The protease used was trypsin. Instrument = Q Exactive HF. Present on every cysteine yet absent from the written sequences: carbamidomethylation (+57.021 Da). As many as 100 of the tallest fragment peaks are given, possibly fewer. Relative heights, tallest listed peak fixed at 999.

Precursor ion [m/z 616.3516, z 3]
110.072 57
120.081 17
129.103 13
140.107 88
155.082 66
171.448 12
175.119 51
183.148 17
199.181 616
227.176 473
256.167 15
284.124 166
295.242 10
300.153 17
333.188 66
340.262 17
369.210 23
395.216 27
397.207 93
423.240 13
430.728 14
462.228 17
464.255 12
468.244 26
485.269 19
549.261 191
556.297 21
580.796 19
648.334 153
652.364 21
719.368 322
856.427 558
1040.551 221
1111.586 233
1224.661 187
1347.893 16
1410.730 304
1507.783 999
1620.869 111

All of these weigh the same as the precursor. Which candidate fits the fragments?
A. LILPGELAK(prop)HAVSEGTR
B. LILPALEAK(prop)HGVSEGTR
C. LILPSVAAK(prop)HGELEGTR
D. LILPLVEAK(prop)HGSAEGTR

Best fit: A
The number of matched b and y ions is 16 for A, 10 for B, 8 for C and 8 for D.

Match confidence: 90%
Annotated peaks: 175.119: y1 | 333.188: y3 | 462.228: y4 | 549.261: y5 | 648.334: y6 | 719.368: y7 | 856.427: y8 | 1040.551: y9 | 1111.586: y10 | 556.297: y10²⁺ | 1224.661: y11 | 1410.730: y13 | 1507.783: y14 | 1620.869: y15 | 227.176: b2 | 340.262: b3 | 199.181: a2 | 155.082: int. PG | 256.167: int. AK(prop) | 284.124: int. PGE | 300.153: int. GEL | 397.207: int. LPGE | 468.244: int. PGELA | 652.364: int. PGELAK(prop) | 110.072: H immonium